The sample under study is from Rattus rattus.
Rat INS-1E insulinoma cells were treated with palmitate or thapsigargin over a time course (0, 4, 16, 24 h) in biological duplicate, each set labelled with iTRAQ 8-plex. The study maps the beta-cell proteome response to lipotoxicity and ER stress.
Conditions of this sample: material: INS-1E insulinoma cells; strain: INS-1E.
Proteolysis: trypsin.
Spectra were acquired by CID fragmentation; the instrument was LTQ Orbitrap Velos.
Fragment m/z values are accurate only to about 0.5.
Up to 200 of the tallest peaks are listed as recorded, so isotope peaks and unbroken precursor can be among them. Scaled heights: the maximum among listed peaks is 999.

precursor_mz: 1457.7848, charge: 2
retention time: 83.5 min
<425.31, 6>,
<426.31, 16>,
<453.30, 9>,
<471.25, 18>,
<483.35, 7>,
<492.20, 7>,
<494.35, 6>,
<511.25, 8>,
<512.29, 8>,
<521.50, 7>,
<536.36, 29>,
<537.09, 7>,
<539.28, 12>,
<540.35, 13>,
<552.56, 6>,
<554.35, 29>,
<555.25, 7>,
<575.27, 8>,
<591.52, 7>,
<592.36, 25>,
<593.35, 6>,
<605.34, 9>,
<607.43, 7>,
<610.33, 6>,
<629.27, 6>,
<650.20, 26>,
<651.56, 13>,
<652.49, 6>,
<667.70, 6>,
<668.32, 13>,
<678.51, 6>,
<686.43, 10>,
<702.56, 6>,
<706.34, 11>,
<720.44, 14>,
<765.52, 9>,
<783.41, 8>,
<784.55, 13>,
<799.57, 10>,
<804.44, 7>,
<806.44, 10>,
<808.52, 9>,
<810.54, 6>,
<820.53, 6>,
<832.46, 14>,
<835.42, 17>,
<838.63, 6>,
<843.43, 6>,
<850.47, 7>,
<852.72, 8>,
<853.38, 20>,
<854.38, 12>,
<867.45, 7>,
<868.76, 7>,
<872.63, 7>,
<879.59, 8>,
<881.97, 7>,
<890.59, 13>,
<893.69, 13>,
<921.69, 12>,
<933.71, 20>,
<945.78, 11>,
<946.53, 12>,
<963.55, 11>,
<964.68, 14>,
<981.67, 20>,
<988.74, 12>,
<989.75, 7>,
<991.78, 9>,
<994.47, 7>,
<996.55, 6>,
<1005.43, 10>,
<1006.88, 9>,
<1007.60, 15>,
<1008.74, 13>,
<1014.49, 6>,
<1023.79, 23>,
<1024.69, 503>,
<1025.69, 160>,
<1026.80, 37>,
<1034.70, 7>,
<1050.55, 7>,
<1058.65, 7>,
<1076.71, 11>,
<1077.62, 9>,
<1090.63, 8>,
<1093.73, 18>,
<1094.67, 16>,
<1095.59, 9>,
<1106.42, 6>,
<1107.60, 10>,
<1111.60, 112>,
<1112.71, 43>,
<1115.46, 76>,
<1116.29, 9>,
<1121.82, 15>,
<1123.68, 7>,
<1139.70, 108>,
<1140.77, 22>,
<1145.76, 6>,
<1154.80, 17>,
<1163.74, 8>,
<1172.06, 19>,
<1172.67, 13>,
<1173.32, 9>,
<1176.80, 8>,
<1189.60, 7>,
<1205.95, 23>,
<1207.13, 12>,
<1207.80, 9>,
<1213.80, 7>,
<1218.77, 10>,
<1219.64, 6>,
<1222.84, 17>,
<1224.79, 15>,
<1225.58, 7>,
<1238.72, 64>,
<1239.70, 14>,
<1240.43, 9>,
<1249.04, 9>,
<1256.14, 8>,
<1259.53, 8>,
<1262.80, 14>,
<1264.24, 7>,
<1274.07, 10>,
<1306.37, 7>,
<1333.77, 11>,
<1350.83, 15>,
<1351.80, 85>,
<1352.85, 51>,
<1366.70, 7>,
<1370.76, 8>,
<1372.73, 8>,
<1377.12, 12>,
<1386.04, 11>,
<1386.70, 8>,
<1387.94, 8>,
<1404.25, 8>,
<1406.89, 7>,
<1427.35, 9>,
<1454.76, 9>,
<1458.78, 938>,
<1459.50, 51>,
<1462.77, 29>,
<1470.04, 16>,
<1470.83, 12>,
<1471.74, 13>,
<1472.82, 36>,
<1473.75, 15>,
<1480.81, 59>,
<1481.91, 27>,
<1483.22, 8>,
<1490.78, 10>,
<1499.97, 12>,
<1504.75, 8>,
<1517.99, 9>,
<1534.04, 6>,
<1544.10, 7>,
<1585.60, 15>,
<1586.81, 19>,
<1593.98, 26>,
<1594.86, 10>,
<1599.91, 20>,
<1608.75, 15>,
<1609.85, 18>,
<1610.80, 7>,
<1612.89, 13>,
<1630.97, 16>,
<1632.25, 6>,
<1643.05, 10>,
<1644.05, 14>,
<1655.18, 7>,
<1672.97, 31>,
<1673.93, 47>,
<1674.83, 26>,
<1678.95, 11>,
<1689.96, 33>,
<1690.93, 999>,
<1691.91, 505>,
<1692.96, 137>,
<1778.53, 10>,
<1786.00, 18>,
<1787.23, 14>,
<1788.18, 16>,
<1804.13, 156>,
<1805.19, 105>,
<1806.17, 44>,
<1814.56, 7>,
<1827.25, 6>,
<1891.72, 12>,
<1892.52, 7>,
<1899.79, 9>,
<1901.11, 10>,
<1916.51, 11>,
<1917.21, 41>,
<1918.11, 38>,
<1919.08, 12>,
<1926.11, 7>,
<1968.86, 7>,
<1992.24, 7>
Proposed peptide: [Acetyl]-AANATTNPSQLLPLELVDK[iTRAQ8plex]C[Carbamidomethyl]IGSR
Reliability: secure, 99%
Modified residues: acetylation on the N-terminus, an iTRAQ 8-plex tag on K19 and carbamidomethylation on C20 | Calculated mass: 2913.5537 Da | Backbone bonds with an ion: 11 of 23 | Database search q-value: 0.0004
Annotated peaks: 554.35 is b(6)-H2O | 555.25 is b(6)-H2O iso1 | 592.36 is y(5) | 593.35 is y(5) iso1 | 981.67 is b(10)-NH3 | 1024.69 is y(6) | 1025.69 is y(6) iso1 | 1111.60 is b(11) | 1112.71 is b(11) iso1 | 1115.46 is y(17)++ | 1139.70 is y(7) | 1140.77 is y(7) iso1 | 1238.72 is y(8) | 1239.70 is y(8) iso1 | 1351.80 is y(9) | 1352.85 is y(9) iso1 | 1462.77 is y(10)-H2O | 1480.81 is y(10) | 1481.91 is y(10) iso1 | 1593.98 is y(11) | 1594.86 is y(11) iso1 | 1672.97 is y(12)-H2O | 1673.93 is y(12)-NH3 | 1674.83 is y(12)-NH3 iso1 | 1690.93 is y(12) | 1691.91 is y(12) iso1 | 1804.13 is y(13) | 1805.19 is y(13) iso1 | 1917.21 is y(14) | 1918.11 is y(14) iso1